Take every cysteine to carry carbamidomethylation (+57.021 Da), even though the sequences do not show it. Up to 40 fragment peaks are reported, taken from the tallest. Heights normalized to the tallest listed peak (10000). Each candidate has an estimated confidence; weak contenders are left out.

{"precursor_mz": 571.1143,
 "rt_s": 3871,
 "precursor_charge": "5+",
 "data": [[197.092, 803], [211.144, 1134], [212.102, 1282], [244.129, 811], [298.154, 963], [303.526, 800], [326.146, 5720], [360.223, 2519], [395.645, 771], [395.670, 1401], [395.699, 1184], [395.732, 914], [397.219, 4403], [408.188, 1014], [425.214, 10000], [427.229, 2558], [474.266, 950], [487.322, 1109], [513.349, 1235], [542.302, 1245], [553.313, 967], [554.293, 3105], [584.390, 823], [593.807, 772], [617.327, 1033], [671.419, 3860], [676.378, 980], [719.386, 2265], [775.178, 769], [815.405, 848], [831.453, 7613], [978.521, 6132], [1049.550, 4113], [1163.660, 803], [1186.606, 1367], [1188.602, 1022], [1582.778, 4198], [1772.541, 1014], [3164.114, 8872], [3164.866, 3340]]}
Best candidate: NVSVADKSVQWKPLLHAFCSALRPK 0.90
Calculated monoisotopic mass: 2850.5327 Da; Bonds covered: 7 of 24; Residues the ladder does not order: N1-L15, L22-K25
Fragment ions: 197.092 is b(2)-NH3, 513.349 is y(4), 584.390 is y(5), 593.807 is y(10)(2+), 671.419 is y(6), 831.453 is y(7), 978.521 is y(8), 1049.550 is y(9), 1186.606 is y(10)

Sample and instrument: Sample from Schistosoma mansoni. Recorded for this sample: material: esophageal fragment; time: adult, 45 days after mouse infection. The protein sample was treated with trypsin for digestion.